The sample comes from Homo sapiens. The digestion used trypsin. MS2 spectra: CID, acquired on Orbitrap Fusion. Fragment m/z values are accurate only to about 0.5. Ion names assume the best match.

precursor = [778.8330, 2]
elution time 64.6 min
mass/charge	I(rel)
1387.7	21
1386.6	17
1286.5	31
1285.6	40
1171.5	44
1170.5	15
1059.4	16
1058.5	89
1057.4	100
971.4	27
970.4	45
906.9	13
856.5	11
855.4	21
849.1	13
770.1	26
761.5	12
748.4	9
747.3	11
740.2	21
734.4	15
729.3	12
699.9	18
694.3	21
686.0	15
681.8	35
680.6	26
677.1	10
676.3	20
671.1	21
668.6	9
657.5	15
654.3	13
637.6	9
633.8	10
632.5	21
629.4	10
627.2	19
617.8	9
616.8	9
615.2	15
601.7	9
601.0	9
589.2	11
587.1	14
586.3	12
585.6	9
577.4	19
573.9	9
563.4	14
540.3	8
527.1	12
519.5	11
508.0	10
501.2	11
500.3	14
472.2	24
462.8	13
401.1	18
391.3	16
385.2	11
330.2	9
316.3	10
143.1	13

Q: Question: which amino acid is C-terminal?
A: The residue is lysine (K).

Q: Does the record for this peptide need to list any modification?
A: None to report.

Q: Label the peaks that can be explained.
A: 391.3: y3 +DEK; 740.2: y6 +SDF; 855.4: y7 +D; 970.4: y8 +D; 1057.4: y9 +S; 1170.5: y10 +L; 1285.6: y11 +D; 1386.6: y12 +T; 500.3: b5; 143.1: a2; 770.1: precursor-H2O^2; 856.5: y7 iso1; 971.4: y8 iso1; 1286.5: y11 iso1

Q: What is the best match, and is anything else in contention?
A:
  AVTDLSDDSDFDEK: 99%